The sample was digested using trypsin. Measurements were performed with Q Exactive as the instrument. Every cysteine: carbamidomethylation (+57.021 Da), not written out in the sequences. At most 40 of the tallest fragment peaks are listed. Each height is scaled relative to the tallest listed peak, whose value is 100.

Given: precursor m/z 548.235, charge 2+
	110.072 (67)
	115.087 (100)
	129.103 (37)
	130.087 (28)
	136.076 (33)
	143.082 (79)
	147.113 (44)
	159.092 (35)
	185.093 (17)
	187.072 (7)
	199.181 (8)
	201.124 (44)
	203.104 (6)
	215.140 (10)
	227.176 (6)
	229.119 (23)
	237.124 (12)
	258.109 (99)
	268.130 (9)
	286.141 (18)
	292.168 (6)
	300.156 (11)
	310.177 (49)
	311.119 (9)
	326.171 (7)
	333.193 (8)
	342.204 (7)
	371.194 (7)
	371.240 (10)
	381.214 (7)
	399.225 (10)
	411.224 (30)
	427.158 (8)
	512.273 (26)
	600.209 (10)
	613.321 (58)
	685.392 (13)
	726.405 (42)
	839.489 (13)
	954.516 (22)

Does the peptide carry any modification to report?
Yes, specifically acetylation on the N-terminus.

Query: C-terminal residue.
K, that is, lysine.

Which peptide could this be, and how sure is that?
[Acetyl]-MHSSDYWK, probability 0.99

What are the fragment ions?
110.072  imm H
147.113  y(1)
129.103  y(1)-H2O
159.092  imm W
136.076  imm Y
130.087  y(1)-NH3
600.209  b(5)
311.119  b(2)
427.158  internal HSSD
333.193  y(2)
Further peaks fit a co-eluting peptide: AADLLTTTYK (2+, m/z 548.80): b(2) 143.082, b(3) 258.109, y(2) 310.177, b(4) 371.194, y(3) 411.224, y(4) 512.273, y(5) 613.321, y(6) 726.405, y(7) 839.489, y(8) 954.516